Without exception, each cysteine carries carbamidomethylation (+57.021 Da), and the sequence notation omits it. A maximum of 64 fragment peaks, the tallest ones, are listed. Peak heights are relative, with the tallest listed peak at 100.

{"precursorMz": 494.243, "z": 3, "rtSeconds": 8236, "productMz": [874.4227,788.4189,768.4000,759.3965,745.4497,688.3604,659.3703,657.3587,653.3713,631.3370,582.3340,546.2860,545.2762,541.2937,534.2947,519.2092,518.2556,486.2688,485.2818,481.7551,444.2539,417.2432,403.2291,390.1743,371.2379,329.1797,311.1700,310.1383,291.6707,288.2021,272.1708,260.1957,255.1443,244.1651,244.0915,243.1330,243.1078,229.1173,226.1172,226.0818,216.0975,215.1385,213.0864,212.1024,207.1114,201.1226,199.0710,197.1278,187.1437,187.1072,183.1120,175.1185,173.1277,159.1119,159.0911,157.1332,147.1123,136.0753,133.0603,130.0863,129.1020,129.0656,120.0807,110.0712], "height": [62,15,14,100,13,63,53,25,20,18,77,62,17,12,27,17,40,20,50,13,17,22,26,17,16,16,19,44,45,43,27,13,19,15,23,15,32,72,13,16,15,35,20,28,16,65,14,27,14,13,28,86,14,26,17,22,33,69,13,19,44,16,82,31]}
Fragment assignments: 175.1185 -> y1, 272.1708 -> y2, 371.2379 -> y3, 485.2818 -> y4, 582.3340 -> y5, 291.6707 -> y5^2, 653.3713 -> y6, 768.4000 -> y7, 481.7551 -> y9^2, 243.1078 -> b2, 390.1743 -> b3, 255.1443 -> y2-NH3, 226.0818 -> b2-NH3, 310.1383 -> internal PPD, 311.1700 -> internal PNV, 120.0807 -> immonium F
Top hit: NQFEPPDAPNVPR (0.99)
Modifications: none
Formula: C65H97N19O21
Calculated monoisotopic mass: 1479.7106 Da
Matched intensity: 29%
Source protein: Titin isoform X1 (ttn.1, A0AC58GHJ4)
Location: 9177-9189
Residues whose order the peaks leave open: N1-Q2
Apparently also in the isolation window: NTLM(ox)QSEIEELR (3+, m/z 493.58): 216.0975 -> b2, 288.2021 -> y2, 329.1797 -> b3, 417.2432 -> y3, 546.2860 -> y4, 659.3703 -> y5

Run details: Sample: Danio rerio. Recorded for this sample: material: whole brain homogenate. Enzyme: trypsin. The data come from Q Exactive.